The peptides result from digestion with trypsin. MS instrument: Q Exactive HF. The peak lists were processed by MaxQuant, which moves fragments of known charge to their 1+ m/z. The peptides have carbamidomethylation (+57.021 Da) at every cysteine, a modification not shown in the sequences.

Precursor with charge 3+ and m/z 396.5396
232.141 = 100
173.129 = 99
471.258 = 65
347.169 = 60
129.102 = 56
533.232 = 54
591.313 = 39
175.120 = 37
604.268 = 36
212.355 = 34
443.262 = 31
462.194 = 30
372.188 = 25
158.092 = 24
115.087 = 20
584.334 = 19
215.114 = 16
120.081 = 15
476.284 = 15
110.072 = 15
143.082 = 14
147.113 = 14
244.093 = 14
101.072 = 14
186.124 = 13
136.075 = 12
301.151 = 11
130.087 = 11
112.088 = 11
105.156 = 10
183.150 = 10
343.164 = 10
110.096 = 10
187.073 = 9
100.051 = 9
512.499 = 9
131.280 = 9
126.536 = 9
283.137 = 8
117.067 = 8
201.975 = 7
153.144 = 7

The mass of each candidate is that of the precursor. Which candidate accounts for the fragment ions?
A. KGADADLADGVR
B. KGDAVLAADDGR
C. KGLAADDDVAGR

Pick B, KGDAVLAADDGR.

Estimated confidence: 0.99
Explained peaks: 232.141 = y2, 471.258 = b5, 347.169 = y3, 533.232 = y5, 175.120 = y1, 604.268 = y6, 443.262 = a5, 462.194 = y4, 372.188 = b4, 158.092 = y1-NH3, 115.087 = internal AA-CO, 584.334 = b6, 215.114 = y2-NH3, 143.082 = internal AA, 244.093 = internal GDA, 186.124 = b2, 301.151 = b3, 112.088 = Imm-R-NH3, 343.164 = internal GDAV, 187.073 = internal DA, 283.137 = b3-H2O